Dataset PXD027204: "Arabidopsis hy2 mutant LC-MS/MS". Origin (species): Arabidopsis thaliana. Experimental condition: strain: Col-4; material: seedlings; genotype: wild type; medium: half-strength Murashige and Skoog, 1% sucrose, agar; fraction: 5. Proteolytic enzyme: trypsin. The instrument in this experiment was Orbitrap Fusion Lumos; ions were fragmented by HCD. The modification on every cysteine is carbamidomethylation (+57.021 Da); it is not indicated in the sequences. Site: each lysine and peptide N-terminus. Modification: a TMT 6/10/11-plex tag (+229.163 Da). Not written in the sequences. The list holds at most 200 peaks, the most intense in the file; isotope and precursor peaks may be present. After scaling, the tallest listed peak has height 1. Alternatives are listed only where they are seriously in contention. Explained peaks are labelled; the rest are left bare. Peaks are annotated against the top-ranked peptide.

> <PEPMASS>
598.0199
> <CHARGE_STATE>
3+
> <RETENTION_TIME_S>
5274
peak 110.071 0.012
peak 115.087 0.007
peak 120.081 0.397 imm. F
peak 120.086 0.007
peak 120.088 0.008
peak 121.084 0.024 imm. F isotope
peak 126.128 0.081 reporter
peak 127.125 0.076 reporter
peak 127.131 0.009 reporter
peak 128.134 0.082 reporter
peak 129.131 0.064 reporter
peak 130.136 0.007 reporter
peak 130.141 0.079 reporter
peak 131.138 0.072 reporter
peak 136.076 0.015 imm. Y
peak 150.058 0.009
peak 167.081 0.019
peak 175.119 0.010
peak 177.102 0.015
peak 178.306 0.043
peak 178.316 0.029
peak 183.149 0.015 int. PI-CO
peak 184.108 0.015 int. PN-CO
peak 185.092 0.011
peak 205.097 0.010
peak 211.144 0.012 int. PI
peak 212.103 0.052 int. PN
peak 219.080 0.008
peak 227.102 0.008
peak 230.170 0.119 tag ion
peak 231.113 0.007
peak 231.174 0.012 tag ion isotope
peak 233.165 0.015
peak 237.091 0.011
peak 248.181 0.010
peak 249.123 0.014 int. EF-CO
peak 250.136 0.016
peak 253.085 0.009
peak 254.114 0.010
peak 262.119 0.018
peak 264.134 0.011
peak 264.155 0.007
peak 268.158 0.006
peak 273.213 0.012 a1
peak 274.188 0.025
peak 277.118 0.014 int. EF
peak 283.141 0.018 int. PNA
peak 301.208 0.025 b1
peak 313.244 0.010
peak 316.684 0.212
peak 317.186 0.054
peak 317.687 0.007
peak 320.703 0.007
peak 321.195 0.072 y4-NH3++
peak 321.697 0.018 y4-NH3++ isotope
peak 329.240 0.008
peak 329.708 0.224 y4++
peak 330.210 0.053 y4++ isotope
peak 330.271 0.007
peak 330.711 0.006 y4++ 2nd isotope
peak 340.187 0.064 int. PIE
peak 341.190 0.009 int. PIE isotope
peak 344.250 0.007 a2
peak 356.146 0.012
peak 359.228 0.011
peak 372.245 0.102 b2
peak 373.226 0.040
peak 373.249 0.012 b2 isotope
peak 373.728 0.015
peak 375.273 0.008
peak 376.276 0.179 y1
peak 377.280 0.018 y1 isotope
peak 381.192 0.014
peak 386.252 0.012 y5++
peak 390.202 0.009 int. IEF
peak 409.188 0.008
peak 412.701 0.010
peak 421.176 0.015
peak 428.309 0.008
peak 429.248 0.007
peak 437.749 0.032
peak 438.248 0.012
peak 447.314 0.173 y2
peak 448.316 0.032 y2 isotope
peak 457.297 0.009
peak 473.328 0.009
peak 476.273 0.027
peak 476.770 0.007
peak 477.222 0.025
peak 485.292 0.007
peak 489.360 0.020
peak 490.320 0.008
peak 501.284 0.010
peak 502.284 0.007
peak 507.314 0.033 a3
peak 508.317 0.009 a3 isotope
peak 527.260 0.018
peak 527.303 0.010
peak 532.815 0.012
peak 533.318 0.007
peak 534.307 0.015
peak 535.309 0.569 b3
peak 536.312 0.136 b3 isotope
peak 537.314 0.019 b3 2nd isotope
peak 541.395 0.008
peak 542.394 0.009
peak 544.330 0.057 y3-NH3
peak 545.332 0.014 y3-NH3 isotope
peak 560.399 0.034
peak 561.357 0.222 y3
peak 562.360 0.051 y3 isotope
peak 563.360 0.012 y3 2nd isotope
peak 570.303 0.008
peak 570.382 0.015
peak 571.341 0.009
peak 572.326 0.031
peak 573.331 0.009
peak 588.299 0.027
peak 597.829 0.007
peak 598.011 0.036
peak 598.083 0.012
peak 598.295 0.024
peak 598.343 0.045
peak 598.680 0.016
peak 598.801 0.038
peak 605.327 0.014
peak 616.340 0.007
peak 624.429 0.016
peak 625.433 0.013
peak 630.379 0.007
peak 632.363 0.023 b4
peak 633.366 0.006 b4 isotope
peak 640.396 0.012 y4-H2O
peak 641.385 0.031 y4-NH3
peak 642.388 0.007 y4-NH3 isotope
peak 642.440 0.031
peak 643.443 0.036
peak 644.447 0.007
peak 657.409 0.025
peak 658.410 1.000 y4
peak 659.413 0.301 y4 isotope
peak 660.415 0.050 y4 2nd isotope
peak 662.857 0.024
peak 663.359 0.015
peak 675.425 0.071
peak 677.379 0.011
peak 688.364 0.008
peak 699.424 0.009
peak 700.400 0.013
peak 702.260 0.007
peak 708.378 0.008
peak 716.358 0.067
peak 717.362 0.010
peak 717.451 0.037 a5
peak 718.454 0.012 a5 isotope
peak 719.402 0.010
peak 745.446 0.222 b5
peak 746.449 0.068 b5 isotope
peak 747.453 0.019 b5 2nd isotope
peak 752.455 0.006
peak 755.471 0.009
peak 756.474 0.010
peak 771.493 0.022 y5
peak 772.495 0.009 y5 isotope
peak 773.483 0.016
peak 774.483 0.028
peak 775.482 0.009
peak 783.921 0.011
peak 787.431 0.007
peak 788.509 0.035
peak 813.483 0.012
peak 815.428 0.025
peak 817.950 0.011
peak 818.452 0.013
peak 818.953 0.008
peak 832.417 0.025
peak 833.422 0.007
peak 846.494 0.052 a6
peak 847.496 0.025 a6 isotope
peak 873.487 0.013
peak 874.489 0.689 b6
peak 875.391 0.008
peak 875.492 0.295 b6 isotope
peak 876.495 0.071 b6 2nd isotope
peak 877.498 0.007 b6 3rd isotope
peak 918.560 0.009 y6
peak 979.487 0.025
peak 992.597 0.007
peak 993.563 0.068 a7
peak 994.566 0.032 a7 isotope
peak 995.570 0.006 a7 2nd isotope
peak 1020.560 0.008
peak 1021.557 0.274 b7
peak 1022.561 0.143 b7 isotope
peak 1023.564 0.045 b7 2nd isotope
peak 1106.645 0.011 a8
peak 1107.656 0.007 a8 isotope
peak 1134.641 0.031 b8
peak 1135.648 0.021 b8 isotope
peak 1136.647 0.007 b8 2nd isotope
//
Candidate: AAYPIEFIPNAK - 0.99
Formula: C80[13C]8H136N16[15N]2O21 | Monoisotopic mass: 1791.0337 Da | Mass error: +2.4 ppm | Intensity explained: 77% | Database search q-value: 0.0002